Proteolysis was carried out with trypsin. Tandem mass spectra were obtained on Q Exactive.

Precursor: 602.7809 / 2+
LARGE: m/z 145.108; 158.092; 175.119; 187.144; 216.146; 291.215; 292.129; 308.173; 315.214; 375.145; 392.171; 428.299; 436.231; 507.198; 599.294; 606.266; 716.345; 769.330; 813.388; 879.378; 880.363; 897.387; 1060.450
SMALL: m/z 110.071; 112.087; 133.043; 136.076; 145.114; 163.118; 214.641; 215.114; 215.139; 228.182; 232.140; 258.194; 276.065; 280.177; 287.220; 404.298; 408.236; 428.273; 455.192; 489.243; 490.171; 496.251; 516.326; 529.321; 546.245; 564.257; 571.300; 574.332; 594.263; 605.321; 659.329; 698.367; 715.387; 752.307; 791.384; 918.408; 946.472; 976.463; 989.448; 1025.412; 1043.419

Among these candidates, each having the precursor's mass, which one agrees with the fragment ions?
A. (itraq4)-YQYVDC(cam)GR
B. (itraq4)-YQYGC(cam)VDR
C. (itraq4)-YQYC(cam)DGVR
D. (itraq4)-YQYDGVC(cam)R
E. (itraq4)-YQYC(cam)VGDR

A, which is (itraq4)-YQYVDC(cam)GR.

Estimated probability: 99%
Peak annotations:
- 392.171: y_3
- 145.108: intact tag
- 769.330: y_6
- 897.387: y_7
- 175.119: y_1
- 308.173: b_1
- 880.363: y_7-NH3
- 436.231: b_2
- 292.129: QY internal
- 599.294: b_3
- 158.092: y_1-NH3
- 606.266: y_5
- 507.198: y_4
- 375.145: y_3-NH3
- 879.378: y_7-H2O
- 813.388: b_5
- 280.177: a_1
- 136.076: imm Y
- 571.300: a_3
- 232.140: y_2
- 490.171: y_4-NH3
- 698.367: b_4
- 215.114: y_2-NH3
- 276.065: DC(cam) internal
- 133.043: imm C(cam)
- 112.087: imm R-NH3
- 408.236: a_2
- 752.307: y_6-NH3
- 594.263: p-NH3++